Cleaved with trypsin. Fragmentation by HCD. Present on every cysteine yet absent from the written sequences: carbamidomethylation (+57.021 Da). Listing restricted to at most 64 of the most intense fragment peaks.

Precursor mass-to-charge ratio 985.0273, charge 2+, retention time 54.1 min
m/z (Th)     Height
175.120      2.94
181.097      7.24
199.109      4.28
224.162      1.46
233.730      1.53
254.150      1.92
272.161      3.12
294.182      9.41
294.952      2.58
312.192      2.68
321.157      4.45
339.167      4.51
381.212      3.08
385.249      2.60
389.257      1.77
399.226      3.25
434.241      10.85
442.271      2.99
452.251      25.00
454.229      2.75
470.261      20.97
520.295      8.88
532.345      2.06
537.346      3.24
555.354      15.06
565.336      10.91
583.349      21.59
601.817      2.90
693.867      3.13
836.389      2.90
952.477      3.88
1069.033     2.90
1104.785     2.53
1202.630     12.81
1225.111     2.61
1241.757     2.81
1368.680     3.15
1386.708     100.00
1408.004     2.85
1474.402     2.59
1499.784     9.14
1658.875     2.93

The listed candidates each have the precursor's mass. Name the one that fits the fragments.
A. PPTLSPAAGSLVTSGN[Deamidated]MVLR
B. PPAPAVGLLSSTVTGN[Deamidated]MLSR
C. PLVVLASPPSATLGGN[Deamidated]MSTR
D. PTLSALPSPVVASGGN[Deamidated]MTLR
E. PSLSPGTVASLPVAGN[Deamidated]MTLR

PTLSALPSPVVASGGN[Deamidated]MTLR, listed as D. Count of matched b and y ions: 1 for A, 2 for B, 2 for C, 14 for D and 3 for E.

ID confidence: near certain
Annotated peaks: y1 +R (175.12), y3 +TL (389.26), y4 +M (520.30), y8 (836.39), y12 (1202.63), y12^2+ (601.82), y14 +PS (1386.71), y14^2+ (693.87), y15 +L (1499.78), b2 +PT (199.11), b3 +L (312.19), b4 +S (399.23), b5 +A (470.26), b6 +L (583.35), y14-18 (1368.68), b2-18 (181.10), b3-18 (294.18), b4-18 (381.21), b5-18 (452.25), b6-18 (565.34), a5 (442.27), a6 (555.35), LSA-18 internal (254.15), LSA internal (272.16), LSAL internal (385.25)